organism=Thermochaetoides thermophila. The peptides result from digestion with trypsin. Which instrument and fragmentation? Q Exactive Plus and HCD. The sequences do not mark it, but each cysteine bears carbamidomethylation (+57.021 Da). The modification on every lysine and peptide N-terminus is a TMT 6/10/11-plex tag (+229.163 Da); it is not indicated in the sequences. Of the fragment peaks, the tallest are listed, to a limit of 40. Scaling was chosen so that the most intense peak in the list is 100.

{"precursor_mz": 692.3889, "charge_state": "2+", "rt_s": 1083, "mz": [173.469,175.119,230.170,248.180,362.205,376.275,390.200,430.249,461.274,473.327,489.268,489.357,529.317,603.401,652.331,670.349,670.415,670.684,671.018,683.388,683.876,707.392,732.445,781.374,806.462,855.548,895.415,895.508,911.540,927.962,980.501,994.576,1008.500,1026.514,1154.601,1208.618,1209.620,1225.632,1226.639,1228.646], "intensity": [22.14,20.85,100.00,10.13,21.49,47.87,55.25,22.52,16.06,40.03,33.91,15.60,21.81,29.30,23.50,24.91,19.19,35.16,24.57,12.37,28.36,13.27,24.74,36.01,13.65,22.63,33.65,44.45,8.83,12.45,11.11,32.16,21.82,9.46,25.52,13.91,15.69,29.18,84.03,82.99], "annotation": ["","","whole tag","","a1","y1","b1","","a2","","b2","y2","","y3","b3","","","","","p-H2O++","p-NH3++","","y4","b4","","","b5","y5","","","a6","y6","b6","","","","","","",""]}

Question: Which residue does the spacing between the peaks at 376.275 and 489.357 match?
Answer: Difference 113.082, in line with leucine or isoleucine (L/I) (residue mass 113.084).

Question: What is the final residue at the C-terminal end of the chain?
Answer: Lysine, symbol K.

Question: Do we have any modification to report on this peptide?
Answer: Negative.

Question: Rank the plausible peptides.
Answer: CVYENLK
Conf.: confident

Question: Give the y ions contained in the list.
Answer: y1, y2, y3, y4, y5 and y6.